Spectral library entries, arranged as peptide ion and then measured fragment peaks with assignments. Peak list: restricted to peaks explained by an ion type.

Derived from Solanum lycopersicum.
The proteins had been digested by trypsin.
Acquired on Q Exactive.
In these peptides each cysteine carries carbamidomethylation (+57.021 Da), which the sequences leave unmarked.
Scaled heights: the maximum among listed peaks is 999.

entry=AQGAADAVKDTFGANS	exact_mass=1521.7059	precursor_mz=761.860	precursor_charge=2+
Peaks
120.081 <158> (Imm-F)
129.065 <123> (int. GA)
172.108 <91> (a2)
183.077 <486> (b2-NH3)
186.087 <128> (int. QG)
200.103 <999> (b2)
202.083 <229> (y2-H2O)
203.066 <394> (y2-NH3)
220.093 <355> (y2)
240.099 <108> (b3-NH3)
257.124 <750> (b3)
274.104 <90> (y3-NH3)
300.167 <95> (a4)
311.135 <253> (b4-NH3)
328.162 <196> (b4)
331.125 <90> (y4-NH3)
497.198 <92> (b6-NH3)
822.362 <119> (y8-NH3)
839.389 <348> (y8)
927.453 <95> (b10)
938.455 <125> (y9)
1009.495 <149> (y10)
1124.519 <147> (y11)
1195.564 <218> (y12)
1306.593 <124> (y14-NH3)
1323.613 <387> (y14)
Estimated confidence: 0.99